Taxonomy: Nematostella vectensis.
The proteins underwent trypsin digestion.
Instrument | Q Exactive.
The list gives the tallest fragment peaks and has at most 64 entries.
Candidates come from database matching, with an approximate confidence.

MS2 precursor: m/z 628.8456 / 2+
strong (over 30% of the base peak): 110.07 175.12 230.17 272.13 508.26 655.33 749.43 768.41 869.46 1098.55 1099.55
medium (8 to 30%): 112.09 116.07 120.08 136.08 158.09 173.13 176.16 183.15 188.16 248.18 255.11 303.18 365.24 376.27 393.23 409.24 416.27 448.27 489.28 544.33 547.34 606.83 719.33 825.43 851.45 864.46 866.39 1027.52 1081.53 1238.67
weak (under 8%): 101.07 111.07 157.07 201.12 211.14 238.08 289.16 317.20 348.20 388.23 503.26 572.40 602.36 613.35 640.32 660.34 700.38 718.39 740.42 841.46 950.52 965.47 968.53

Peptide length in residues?
Its length is 8 residues.

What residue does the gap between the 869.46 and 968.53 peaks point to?
Gap of 99.07 observed, consistent with residue mass 99.07 for valine (V).

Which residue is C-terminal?
Arginine [R].

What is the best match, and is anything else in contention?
{"(+229.16)-YDFLTVNR": 0.99}

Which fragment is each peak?
* 175.12 = y1
* 289.16 = y2
* 388.23 = y3
* 489.28 = y4
* 602.36 = y5
* 749.43 = y6
* 864.46 = y7
* 393.23 = b1
* 508.26 = b2
* 655.33 = b3
* 768.41 = b4
* 869.46 = b5
* 968.53 = b6
* 158.09 = y1-NH3
* 272.13 = y2-NH3
* 851.45 = b5-H2O
* 950.52 = b6-H2O
* 365.24 = a1
* 740.42 = a4
* 841.46 = a5
* 173.13 = int TV-CO
* 201.12 = int TV
* 112.09 = imm(R-NH3)
* 120.08 = imm(F)
* 136.08 = imm(Y)
* 230.17 = whole tag

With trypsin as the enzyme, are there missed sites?
The peptide contains none.